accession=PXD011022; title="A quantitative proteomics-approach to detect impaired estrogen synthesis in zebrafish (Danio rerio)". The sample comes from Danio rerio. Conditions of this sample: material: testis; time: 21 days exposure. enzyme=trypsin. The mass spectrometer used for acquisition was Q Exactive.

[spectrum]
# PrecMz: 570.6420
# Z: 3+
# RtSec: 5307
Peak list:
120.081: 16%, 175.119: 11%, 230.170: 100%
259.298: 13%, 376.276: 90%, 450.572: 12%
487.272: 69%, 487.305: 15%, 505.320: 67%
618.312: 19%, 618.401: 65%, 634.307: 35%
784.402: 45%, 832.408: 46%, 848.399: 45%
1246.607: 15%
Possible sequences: {"(tmt)-EGAM(ox)VDMLLEK(tmt)": 0.60, "(tmt)-EGAMVDM(ox)LLEK(tmt)": 0.35}
The peaks do not settle the modification site.
Precursor neutral mass: 1708.904 Da
Identified fragments, assuming the first: 230.170 whole tag, 376.276 y1+, 487.272 b3+, 505.320 y2+, 618.401 y3+, 784.402 b6-CH4SO+, 848.399 b6+, 634.307 b4+, 487.305 y2-H2O+